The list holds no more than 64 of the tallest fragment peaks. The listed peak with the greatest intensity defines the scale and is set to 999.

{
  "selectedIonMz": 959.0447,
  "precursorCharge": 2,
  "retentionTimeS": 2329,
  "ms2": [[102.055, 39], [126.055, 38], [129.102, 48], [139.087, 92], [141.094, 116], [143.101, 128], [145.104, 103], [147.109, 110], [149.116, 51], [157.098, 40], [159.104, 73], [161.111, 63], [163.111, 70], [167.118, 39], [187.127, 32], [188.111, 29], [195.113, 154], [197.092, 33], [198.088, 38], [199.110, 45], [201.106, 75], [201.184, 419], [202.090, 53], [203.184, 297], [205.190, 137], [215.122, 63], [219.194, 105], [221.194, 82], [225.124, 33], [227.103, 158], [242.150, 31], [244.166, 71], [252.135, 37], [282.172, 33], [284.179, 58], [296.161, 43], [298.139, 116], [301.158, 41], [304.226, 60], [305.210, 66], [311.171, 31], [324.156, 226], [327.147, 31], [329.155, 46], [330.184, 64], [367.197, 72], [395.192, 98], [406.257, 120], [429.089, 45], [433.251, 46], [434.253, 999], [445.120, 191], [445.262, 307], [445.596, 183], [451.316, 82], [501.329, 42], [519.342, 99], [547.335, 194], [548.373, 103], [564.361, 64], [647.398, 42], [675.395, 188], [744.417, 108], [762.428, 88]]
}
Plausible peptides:
#1 [iTRAQ8plex]-ELQSVNPPEAPK[iTRAQ8plex] 99%
Elemental formula: C71[13C]14H141N21[15N]2O26 | Theoretical neutral mass: 1916.0829 Da | Matched intensity: 38% | Bond coverage: 6 of 11 | Protein match: G-patch domain and KOW motifs-containing protein (Gpkow, G3V8Z3) | Location: 54-65 | Observed mass: 1916.075 Da
Fragment annotation: b1+ (434.25); internal PPE (324.16); b2+ (547.34); b3+ (675.40); a1+ (406.26); internal PEA (298.14); b4-H2O+ (744.42); y2+ (548.37); a2+ (519.34); internal PPEA (395.19); b4+ (762.43); y1+ (451.32); cleaved tag (305.21); a3+ (647.40); imm E (102.06); internal VNP (311.17)

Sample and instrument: Sample from Rattus rattus. The sample: material: INS-1E insulinoma cells; strain: INS-1E. Cleaved with trypsin. These are HCD spectra acquired on LTQ Orbitrap Velos.